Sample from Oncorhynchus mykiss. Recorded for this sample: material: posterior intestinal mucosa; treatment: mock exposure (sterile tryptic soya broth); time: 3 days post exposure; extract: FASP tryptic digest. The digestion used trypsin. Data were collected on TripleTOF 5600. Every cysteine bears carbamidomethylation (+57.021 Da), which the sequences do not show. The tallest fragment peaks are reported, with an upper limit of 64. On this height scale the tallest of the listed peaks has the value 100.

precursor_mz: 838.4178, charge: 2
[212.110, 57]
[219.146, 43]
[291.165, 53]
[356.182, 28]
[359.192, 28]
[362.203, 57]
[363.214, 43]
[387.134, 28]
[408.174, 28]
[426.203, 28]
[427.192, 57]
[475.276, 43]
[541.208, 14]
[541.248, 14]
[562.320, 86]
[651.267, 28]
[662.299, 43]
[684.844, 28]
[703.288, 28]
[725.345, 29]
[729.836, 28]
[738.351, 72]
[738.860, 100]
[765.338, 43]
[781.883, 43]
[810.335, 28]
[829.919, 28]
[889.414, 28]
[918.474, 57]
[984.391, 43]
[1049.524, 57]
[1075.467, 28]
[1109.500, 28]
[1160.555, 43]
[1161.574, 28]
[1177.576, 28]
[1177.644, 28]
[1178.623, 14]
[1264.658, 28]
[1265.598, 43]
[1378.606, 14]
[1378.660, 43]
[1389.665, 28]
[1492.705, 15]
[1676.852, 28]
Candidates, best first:
#1 ISPNSQMENLSLASGK | 0.99
PTMs: none
Error: -2.2 ppm
Intensity explained: 43%
Bond coverage: 9 of 15
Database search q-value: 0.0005
Fragment annotation:
* 291.165 = y3 +SGK
* 362.203 = y4 +A
* 562.320 = y6 +SL
* 918.474 = y9 +ENL
* 1049.524 = y10 +M
* 1177.576 = y11 +Q
* 1378.660 = y13 +NS
* 738.351 = y14^2 +P
* 781.883 = y15^2 +S
* 1160.555 = y11-17
* 729.836 = y14-17^2
* 984.391 = b9-17
* 829.919 = p-17^2
* 359.192 = int(SLAS)
* 427.192 = int(PNSQ)